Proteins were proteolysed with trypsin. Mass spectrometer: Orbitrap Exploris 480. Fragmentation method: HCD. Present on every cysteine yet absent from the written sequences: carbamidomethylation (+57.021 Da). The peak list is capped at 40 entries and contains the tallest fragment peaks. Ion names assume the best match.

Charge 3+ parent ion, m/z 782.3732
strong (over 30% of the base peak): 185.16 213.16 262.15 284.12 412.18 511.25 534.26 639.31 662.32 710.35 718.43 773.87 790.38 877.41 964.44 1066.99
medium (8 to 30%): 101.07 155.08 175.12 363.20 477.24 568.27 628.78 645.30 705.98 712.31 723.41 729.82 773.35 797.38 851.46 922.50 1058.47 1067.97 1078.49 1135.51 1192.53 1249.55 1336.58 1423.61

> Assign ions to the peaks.
y1 +R = 175.12, y2 +S = 262.15, y3 +T = 363.20, y4 +N = 477.24, y5 +G = 534.26, y6 +Q = 662.32, y7 +Q = 790.38, y8 +S = 877.41, y9 +S = 964.44, y10 +N = 1078.49, y11 +G = 1135.51, y12 +G = 1192.53, y13 +G = 1249.55, y14 +S = 1336.58, y15 +S = 1423.61, y15^2 = 712.31, y23^2 = 1066.99, b2 +VL = 213.16, b7 = 723.41, b9 +GA = 851.46, b10 +A = 922.50, y6-17 = 645.30, y7-17 = 773.35, y23-17^2 = 1058.47, a2 = 185.16, internal PAD = 284.12, internal PADQ = 412.18, internal PADQV = 511.25, internal PADQVG = 568.27, imm(Q) = 101.07

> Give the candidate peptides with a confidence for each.
* VLPADQVGAASSGGGNSSQQGNTSR (prob. 0.99)

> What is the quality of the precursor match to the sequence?
Computed m/z 782.3741, giving -1.1 ppm error.

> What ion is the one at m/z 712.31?
Ion: y15^2. m/z: 712.31. Corresponds to the last 15 residues (SSGGGNSSQQGNTSR), charge 2+.

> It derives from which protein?
Protein BatD (DWX27_05495, A0A3E4L110, Bacteroides intestinalis), residues 126 to 150.

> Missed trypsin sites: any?
Count: 0.